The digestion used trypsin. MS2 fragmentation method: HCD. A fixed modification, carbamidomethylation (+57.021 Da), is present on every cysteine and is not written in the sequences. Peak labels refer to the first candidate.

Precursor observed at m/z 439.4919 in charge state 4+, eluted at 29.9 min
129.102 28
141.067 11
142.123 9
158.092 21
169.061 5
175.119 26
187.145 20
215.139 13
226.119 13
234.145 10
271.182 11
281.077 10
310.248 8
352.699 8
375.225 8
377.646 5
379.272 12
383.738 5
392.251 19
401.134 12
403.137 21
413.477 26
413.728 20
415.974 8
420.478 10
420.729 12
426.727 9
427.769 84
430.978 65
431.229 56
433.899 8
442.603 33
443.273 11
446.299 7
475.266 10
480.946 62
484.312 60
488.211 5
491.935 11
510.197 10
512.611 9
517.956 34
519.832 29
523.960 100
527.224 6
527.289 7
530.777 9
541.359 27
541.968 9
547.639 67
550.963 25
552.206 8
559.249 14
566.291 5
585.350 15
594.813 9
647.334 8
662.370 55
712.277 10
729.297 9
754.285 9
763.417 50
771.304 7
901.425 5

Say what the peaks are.
158.092 -> a2 | 169.061 -> b2-17 | 175.119 -> y1 | 271.182 -> y4(2+) | 383.738 -> y6-17(2+) | 392.251 -> y6(2+) | 427.769 -> y7(2+) | 442.603 -> y11(3+) | 480.946 -> y12(3+) | 484.312 -> y8(2+) | 519.832 -> y9(2+) | 523.960 -> y13(3+) | 541.359 -> y4 | 547.639 -> y14(3+) | 585.350 -> y10(2+) | 771.304 -> b7-17 | 901.425 -> b8

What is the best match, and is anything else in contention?
NAEDRMALANKPLRR [confident, 99%]

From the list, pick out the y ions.
y1, y4, y6, y7, y8, y9, y10, y11, y12, y13 and y14.

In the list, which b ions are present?
b8.

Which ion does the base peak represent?
At m/z 523.960 the ion is y13(3+), which denotes the last 13 residues (EDRMALANKPLRR), charge 3+.

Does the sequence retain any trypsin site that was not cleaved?
Missed after R5 and R14; count 2.